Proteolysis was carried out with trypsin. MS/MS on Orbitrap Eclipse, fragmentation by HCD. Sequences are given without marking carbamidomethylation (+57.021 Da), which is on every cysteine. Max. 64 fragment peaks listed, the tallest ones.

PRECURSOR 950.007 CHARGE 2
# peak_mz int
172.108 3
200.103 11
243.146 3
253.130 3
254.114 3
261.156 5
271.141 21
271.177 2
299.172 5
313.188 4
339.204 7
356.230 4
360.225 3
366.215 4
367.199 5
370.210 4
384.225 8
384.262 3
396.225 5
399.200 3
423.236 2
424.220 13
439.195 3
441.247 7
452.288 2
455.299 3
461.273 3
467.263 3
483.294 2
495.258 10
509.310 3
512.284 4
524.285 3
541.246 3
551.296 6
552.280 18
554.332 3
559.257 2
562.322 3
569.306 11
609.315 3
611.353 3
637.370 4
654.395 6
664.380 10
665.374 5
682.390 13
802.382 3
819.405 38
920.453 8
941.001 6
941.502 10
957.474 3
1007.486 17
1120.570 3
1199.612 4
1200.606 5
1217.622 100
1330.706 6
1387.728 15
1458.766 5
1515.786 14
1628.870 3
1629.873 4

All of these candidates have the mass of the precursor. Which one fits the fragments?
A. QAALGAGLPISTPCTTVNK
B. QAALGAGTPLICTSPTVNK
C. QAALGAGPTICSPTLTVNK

The answer is A.

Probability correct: 0.99
Peak annotations: 261.156 -> y2, 360.225 -> y3, 461.273 -> y4, 562.322 -> y5, 819.405 -> y7, 920.453 -> y8, 1007.486 -> y9, 1120.570 -> y10, 1217.622 -> y11, 609.315 -> y11^2, 1330.706 -> y12, 1387.728 -> y13, 1458.766 -> y14, 1515.786 -> y15, 1628.870 -> y16, 200.103 -> b2, 271.141 -> b3, 384.225 -> b4, 441.247 -> b5, 512.284 -> b6, 569.306 -> b7, 682.390 -> b8, 802.382 -> y7-NH3, 1199.612 -> y11-H2O, 1200.606 -> y11-NH3, 253.130 -> b3-H2O, 254.114 -> b3-NH3, 366.215 -> b4-H2O, 367.199 -> b4-NH3, 423.236 -> b5-H2O, 424.220 -> b5-NH3, 495.258 -> b6-NH3, 551.296 -> b7-H2O, 552.280 -> b7-NH3, 664.380 -> b8-H2O, 172.108 -> a2, 243.146 -> a3, 356.230 -> a4, 654.395 -> a8, 941.001 -> precursor-H2O^2, 299.172 -> internal LGAG, 313.188 -> internal AALG, 339.204 -> internal AGLP, 559.257 -> internal PCTTV, 941.502 -> precursor-H2O^2 13C, 1629.873 -> y16 13C